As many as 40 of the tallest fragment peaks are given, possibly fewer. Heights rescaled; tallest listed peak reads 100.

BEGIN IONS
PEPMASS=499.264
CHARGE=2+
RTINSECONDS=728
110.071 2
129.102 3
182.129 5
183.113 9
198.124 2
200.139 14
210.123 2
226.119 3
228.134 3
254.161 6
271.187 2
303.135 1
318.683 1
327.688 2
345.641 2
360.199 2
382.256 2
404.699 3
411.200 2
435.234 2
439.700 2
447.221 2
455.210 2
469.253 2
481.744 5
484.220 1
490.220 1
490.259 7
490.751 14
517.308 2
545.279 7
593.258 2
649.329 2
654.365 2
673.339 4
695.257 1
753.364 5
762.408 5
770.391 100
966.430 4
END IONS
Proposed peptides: {"QVPQNAANR": 0.99}
Modifications: none
Formula: C40H68N16O14
Bond coverage: 5 of 8
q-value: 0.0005
Organism: Homo sapiens
Order not shown by the fragments: N5-A6, A7-R9
Assignments:
- PQ-CO internal, 198.124
- a2, 200.139
- b2-H2O, 210.123
- PQ internal, 226.119
- b2, 228.134
- y3, 360.199
- PQNA internal, 411.200
- y8(2+), 435.234
- prec-H2O(2+), 490.259
- prec-NH3(2+), 490.751
- y5, 545.279
- y6, 673.339
- y7-NH3, 753.364
- y7, 770.391

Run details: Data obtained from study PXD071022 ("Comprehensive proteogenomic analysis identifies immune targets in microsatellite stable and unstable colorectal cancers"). The sample material stems from Homo sapiens. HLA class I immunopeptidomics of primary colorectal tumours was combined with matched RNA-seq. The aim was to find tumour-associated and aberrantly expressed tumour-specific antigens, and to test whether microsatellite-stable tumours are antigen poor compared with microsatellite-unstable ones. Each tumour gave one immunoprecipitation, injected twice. Recorded for this sample: material: primary tumor tissue (colon); clinical group: colorectal adenocarcinoma; extract: HLA class I peptides (W6/32 immunoprecipitation). Note that the peptides were measured with no protease digestion. The peptides were measured on Orbitrap Ascend.